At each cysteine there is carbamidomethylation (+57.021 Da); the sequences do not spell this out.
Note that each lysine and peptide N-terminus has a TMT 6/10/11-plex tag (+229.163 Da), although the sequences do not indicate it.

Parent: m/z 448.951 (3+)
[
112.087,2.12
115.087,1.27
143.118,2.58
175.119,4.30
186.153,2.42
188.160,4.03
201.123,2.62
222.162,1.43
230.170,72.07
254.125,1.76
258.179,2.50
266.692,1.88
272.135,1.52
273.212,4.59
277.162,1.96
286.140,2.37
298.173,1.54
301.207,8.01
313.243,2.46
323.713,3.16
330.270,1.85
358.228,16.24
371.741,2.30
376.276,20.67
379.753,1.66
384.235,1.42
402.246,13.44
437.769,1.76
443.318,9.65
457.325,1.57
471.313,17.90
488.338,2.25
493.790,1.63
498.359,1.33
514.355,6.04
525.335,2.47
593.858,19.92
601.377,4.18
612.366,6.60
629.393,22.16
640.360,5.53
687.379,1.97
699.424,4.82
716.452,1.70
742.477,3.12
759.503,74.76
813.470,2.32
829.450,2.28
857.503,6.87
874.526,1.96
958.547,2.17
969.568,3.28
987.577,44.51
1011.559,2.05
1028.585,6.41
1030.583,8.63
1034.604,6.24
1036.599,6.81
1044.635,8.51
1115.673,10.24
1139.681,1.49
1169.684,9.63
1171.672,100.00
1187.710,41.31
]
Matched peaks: 112.087 = immonium R-NH3 | 230.170 = intact tag | 258.179 = y2-NH3^2 | 266.692 = y2^2 | 273.212 = a1 | 286.140 = int(GID) | 301.207 = b1 | 323.713 = y3^2 | 358.228 = b2 | 371.741 = y4-NH3^2 | 376.276 = y1 | 384.235 = int(INR) | 437.769 = y5^2 | 443.318 = a3 | 471.313 = b3 | 629.393 = y3-NH3 | 699.424 = b5 | 742.477 = y4-NH3 | 759.503 = y4 | 813.470 = b6 | 857.503 = y5-NH3 | 874.526 = y5 | 969.568 = b7 | 1044.635 = y7
What it could be:
1. AGIDINRK (99%)
Modifications: only the fixed ones
Elemental formula: C53[13C]8H107N15[15N]2O16
Share of listed intensity explained: 46%
Backbone bonds with an ion: 7 of 7
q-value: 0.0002
Protein match: Large ribosomal subunit protein bL20 (rplT, P66107)
Residues: 86-93
Residues the ladder does not order: none

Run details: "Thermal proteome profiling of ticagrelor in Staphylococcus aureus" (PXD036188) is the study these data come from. organism=Staphylococcus aureus. Experimental condition: tmt mix: ticagrelor doses and temperatures (2D thermal proteome profiling). The sample was digested using trypsin. Spectra from Q Exactive.